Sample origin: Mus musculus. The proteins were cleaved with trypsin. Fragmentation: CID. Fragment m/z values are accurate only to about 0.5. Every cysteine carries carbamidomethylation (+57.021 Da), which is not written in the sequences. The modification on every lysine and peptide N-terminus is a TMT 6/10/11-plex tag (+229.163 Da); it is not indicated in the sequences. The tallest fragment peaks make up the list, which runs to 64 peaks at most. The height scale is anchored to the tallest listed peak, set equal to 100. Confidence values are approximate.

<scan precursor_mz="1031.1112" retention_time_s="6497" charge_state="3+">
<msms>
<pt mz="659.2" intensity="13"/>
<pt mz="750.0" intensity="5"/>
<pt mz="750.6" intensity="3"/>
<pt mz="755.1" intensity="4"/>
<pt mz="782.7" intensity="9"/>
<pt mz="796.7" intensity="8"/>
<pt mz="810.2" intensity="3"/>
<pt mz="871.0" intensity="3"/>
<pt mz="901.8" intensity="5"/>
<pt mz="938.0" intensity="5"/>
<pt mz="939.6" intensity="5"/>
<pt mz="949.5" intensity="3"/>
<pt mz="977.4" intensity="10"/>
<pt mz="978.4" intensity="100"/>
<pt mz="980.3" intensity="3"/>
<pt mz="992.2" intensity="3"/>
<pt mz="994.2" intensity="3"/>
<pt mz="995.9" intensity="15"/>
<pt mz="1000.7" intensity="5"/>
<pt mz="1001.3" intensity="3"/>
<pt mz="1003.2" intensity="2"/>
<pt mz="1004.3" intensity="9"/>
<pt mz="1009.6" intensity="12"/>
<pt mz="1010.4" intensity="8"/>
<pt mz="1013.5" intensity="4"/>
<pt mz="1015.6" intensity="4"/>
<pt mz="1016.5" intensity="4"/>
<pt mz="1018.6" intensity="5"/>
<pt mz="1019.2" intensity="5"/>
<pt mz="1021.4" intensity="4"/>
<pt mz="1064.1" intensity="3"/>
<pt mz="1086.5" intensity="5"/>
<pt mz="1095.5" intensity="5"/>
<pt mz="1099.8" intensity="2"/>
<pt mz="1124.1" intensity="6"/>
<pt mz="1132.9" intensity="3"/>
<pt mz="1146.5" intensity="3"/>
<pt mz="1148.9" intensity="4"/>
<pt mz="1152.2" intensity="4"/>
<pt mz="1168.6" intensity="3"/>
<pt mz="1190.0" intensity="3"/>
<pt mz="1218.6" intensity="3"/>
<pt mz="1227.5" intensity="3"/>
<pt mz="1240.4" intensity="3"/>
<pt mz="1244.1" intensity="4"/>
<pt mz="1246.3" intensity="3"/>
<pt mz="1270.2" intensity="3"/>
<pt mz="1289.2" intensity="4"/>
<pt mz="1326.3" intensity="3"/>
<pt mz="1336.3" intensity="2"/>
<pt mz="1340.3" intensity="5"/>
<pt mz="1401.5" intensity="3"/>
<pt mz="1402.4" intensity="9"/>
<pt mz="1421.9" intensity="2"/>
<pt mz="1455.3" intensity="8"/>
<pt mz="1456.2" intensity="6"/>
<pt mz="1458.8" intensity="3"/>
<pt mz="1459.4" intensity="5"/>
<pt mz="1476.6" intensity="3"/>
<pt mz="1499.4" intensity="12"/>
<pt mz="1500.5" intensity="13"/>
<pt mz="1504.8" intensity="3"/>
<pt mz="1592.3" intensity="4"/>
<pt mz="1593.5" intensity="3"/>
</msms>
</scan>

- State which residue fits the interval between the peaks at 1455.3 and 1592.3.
  The observed gap, 137.0, agrees with the residue mass of histidine (H), 137.1.

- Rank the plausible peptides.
  MVCCSAWSEDHPICNLFTCGFDR (99%)

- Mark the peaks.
  y6 (755.1), y11 (1402.4), y12 (1499.4), b9 (1340.3), b10 (1455.3), b11 (1592.3), b11++ (796.7), b13++ (901.8), b21++ (1401.5), b10 iso1 (1456.2), y12 iso1 (1500.5)

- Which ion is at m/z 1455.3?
  The signal at m/z 1455.3 is annotated b10: the first 10 residues (MVCCSAWSED), charge 1+.

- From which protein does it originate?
  WD repeat-containing protein 37 (Wdr37, Q8CBE3), residues 458 to 480.